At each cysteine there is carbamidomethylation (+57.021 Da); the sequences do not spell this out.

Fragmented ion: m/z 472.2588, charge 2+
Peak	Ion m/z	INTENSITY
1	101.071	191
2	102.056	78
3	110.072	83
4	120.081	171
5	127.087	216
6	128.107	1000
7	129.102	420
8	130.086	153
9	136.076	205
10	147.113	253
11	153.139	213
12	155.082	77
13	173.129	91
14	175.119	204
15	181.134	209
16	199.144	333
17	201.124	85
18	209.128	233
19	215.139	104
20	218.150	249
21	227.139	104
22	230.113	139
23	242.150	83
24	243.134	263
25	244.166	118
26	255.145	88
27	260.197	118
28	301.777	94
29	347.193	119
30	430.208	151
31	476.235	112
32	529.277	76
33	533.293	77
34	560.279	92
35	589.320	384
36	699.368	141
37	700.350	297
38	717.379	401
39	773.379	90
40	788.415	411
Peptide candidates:
1) (+42.01)-LAQLEEAK, 80%
Explained peaks: {"101.071": "imm Q", "102.056": "imm E", "128.107": "a1", "129.102": "y1-H2O", "130.086": "y1-NH3", "147.113": "y1", "199.144": "a2", "201.124": "y2-NH3", "209.128": "b2-H2O", "215.139": "internal LE-CO", "218.150": "y2", "227.139": "b2", "242.150": "internal QL", "243.134": "internal LE", "347.193": "y3", "476.235": "y4", "589.320": "y5", "699.368": "y6-H2O", "700.350": "y6-NH3", "717.379": "y6", "788.415": "y7"}

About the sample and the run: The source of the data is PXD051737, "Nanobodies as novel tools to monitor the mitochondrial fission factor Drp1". The analysed material came from Homo sapiens. Sample details: strain: HEK293; material: cell lysate pull-down (bound fraction); extract: nanotrap immunoprecipitation. Proteolytic enzyme: trypsin. Acquired on Q Exactive HF. The software merged each recognised isotope cluster into one peak at charge 1.